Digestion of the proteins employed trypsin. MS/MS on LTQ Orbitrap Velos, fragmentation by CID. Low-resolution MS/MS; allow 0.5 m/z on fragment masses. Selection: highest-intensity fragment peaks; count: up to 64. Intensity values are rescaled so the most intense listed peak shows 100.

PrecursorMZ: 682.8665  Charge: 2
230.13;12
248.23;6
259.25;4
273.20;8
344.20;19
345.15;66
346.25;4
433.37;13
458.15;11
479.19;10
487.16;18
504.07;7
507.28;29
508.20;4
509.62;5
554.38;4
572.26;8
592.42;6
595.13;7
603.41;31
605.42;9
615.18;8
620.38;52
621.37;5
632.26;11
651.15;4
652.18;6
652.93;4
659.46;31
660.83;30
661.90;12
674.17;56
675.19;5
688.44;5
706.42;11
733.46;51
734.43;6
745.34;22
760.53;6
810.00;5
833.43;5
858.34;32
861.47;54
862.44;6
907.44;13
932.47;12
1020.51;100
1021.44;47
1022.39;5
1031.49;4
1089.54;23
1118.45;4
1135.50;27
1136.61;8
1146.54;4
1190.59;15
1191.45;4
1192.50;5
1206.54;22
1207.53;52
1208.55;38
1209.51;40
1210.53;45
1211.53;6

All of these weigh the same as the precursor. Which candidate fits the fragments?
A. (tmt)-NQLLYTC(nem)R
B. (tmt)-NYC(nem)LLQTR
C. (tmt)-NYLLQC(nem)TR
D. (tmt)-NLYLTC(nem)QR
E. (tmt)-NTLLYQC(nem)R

C - (tmt)-NYLLQC(nem)TR. Matched b and y ions by option: 5 for A, 7 for B, 12 for C, 7 for D and 3 for E.

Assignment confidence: 0.99
Matched peaks: 504.07 is y3, 632.26 is y4, 745.34 is y5, 858.34 is y6, 344.20 is b1, 507.28 is b2, 620.38 is b3, 733.46 is b4, 861.47 is b5, 1089.54 is b6, 1190.59 is b7, 487.16 is y3-NH3, 615.18 is y4-NH3, 603.41 is b3-NH3, 479.19 is a2, 592.42 is a3, 833.43 is a5, 674.17 is parent-H2O^2, 508.20 is b2 iso1, 621.37 is b3 iso1, 734.43 is b4 iso1, 862.44 is b5 iso1, 1191.45 is b7 iso1